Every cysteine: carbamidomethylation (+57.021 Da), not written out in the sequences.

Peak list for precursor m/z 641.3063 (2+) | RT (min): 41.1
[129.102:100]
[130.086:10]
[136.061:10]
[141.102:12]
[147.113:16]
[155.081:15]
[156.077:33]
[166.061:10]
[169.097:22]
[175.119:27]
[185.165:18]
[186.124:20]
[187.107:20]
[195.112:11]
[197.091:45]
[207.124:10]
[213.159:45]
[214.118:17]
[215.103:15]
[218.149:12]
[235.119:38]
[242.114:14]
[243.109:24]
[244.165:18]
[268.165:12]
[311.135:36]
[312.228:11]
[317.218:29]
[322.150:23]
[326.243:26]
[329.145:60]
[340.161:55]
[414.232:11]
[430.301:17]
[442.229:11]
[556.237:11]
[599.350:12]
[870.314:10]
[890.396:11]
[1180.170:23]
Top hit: [Delta:H(2)C(2)]-STNIAAAASEPHS
Probability: 0.90
Not ruled out: nothing close
Modifications: an acetaldehyde adduct on the N-terminus
Explained intensity: 36%
Cleavages seen: 6 of 12
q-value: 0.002
Protein: 5'-deoxynucleotidase HDDC2 (HDDC2, Q7Z4H3)
Residues: 192-204
Neutral mass: 1280.598 Da
Stretches of unproven order: S1-T2, S9-E10, H12-S13
Assigned peaks: a2 (187.11); b2-H2O (197.09); internal-AAA (214.12); b2 (215.10); y2 (243.11); b3-H2O (311.14); y3-H2O (322.15); b3 (329.15); y3 (340.16); a4 (414.23); b4 (442.23); y5 (556.24)

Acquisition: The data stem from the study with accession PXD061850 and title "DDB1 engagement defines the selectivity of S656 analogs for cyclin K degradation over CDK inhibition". Sampled organism(s): Homo sapiens. The study characterises S656, a molecular glue degrader that drives CRL4-dependent degradation of cyclin K, found in a phenotypic screen of primary acute myeloid leukemia specimens. Whole-proteome mass spectrometry compared OCI-AML5 cells treated for 5 hours with 8 µM S656 or DMSO vehicle in biological triplicate. Sample conditions: strain: OCI-AML5; material: cells. Cleaved with trypsin. Mass spectrometer Q Exactive HF, fragmentation HCD.